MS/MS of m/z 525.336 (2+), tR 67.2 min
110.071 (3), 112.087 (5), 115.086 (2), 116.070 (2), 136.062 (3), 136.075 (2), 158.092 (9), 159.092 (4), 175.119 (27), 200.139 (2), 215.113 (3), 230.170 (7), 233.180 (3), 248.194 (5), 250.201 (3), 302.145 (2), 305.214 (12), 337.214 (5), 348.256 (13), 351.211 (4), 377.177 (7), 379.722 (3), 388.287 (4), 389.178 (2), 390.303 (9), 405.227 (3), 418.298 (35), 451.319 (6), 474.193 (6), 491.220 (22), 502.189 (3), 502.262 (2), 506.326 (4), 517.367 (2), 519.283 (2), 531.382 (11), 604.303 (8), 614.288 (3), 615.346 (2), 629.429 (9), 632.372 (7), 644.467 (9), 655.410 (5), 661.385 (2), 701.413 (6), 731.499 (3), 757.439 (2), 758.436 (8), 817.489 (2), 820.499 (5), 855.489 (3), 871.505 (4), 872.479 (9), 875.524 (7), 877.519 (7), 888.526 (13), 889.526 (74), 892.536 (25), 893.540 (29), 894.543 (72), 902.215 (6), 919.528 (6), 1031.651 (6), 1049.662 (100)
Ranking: {"[TMTpro]-ILLSSGR": 0.99}
Matched intensity: 36% | Bond coverage: 5 of 6 | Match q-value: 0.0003 | Measured neutral mass: 1048.657 Da
Fragment matches:
112.087: R-NH3 immonium
158.092: y(1)-NH3
175.119: y(1)
215.113: y(2)-NH3
302.145: y(3)-NH3
305.214: whole tag
389.178: y(4)-NH3
390.303: a(1)
418.298: b(1)
502.262: y(5)-NH3
519.283: y(5)
531.382: b(2)
615.346: y(6)-NH3
632.372: y(6)
644.467: b(3)
731.499: b(4)
1049.662: prec

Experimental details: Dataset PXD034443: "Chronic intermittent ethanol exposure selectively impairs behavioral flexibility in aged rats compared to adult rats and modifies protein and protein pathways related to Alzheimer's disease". This one is from Rattus norvegicus. Recorded for this sample: material: hippocampus; time: aged (70 weeks old at start); extract: phosphopeptide enrichment; tmt mix: ethanol gavage and water gavage rats; fraction: 5. The proteins were cleaved with trypsin. The mass spectrometer used for acquisition was Q Exactive HF.